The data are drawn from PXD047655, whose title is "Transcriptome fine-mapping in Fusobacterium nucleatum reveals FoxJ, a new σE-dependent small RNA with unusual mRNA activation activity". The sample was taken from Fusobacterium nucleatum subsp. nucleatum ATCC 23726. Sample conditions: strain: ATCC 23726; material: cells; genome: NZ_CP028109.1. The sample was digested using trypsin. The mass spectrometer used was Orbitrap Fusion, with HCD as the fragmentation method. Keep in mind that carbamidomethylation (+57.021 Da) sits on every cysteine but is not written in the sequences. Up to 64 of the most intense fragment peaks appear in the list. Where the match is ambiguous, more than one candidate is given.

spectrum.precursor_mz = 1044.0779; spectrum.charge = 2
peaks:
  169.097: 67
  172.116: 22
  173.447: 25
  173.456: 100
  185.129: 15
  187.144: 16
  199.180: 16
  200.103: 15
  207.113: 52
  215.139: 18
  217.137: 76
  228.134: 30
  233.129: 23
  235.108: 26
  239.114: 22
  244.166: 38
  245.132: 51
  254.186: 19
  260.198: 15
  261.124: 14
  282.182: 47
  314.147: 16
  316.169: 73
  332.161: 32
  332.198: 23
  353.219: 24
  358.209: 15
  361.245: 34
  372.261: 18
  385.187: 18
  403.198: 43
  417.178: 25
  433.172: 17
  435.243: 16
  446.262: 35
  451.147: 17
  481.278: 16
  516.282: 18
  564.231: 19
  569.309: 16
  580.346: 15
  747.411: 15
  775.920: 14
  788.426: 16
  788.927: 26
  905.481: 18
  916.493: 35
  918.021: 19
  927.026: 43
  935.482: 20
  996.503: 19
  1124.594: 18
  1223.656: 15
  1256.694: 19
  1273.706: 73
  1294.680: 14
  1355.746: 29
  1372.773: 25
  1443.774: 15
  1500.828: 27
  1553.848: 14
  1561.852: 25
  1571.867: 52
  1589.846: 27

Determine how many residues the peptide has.
18 residues in total.

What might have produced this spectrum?
SFPAIAQVPLRDFFHTIK
P(correct): 99%

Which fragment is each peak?
260.20 y(2) | 361.25 y(3) | 1273.71 y(10) | 1372.77 y(11) | 1500.83 y(12) | 1571.87 y(13) | 927.03 y(16)²⁺ | 235.11 b(2) | 332.16 b(3) | 403.20 b(4) | 516.28 b(5) | 1589.85 b(14) | 481.28 y(4)-NH3 | 1355.75 y(11)-NH3 | 1553.85 y(13)-H2O | 918.02 y(16)-H2O²⁺ | 314.15 b(3)-H2O | 385.19 b(4)-H2O | 569.31 b(6)-H2O | 905.48 b(16)-H2O²⁺ | 207.11 a(2) | 1561.85 a(14) | 282.18 internal-PAI | 353.22 internal-PAIA | 580.35 internal-PAIAQV

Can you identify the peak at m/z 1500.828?
m/z 1500.828 is labelled y(12), which refers to the last 12 residues (QVPLRDFFHTIK), charge 1+.

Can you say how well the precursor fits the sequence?
The error is +2.3 ppm relative to the theoretical m/z of 1044.0755.

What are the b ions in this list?
b2, b3, b4, b5 and b14.